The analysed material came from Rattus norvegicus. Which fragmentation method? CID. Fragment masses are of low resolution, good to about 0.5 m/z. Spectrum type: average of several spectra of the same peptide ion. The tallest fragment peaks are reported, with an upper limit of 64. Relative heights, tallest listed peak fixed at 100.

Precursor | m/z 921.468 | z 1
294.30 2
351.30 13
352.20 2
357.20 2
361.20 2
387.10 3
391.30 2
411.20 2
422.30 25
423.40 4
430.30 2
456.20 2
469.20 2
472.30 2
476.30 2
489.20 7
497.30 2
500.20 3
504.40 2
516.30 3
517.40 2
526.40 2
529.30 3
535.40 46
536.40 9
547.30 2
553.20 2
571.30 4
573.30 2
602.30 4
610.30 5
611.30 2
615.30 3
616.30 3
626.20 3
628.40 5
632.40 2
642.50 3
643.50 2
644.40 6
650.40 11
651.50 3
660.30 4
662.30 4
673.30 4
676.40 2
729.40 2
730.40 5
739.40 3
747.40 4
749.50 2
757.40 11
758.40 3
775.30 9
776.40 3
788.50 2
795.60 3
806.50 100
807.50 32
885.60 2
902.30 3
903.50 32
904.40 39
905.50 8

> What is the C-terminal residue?
Lysine, symbol K.

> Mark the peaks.
351.30 y3 | 422.30 y4 | 535.40 y5 | 650.40 y6 | 806.50 y8 | 775.30 b8 | 757.40 b8-H2O | 903.50 precursor-H2O | 904.40 precursor-NH3 | 352.20 y3 isotope | 423.40 y4 isotope | 536.40 y5 isotope | 651.50 y6 isotope | 758.40 b8-H2O isotope | 776.40 b8 isotope | 807.50 y8 isotope

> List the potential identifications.
#1 DGVDIAGFK (0.99)

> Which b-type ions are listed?
b8.